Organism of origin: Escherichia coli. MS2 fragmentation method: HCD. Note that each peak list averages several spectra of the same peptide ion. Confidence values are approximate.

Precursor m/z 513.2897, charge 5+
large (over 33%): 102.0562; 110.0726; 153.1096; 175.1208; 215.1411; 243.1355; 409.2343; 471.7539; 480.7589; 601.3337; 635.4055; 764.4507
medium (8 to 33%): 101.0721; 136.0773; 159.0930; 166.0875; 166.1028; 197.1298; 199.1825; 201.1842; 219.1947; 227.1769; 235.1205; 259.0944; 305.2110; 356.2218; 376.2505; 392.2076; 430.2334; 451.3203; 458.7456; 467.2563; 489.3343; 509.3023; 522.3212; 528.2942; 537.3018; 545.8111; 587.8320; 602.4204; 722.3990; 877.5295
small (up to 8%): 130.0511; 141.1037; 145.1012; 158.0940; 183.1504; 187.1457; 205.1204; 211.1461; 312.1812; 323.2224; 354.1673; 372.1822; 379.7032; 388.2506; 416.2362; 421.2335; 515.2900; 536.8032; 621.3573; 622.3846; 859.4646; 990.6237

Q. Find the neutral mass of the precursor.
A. The neutral mass is 2561.412 Da, from (m/z − 1.00728) × 5.

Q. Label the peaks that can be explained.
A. y1 +R (175.1208); y2 +H (312.1812); y3 +P (409.2343); y3++ (205.1204); y4 +L (522.3212); y5 +L (635.4055); y6 +E (764.4507); y7 +L (877.5295); y8 +I (990.6237); b3 +[iTRAQ8plex]-TTN (621.3573); b4 +T (722.3990); b5 +H (859.4646); b5++ (430.2334); b6++ +T (480.7589); b7++ +L (537.3018); b8++ +Q (601.3337); y1-NH3 (158.0940); y3-NH3 (392.2076); b5-H2O++ (421.2335); b6-H2O++ (471.7539); b7-H2O++ (528.2942); int(LP-CO) (183.1504); int(TL-CO) (187.1457); int(TL-H2O) (197.1298); int(IL-CO) (199.1825); int(LP) (211.1461); int(TL) (215.1411); int(IL) (227.1769); int(PH) (235.1205); int(IE) (243.1355); int(EE) (259.0944); int(IEE-H2O) (354.1673); int(EIL) (356.2218); int(IEE) (372.1822); imm(Q) (101.0721); imm(E) (102.0562); imm(H) (110.0726); intact tag (305.2110)

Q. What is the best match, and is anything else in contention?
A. [iTRAQ8plex]-TTNTHTLQIEEILELLPHR [high, 99%]

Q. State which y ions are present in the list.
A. y1, y2, y3, y4, y5, y6, y7 and y8.

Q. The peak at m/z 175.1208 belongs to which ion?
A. mz=175.1208; ion=y1; description=the last residue (R), charge 1+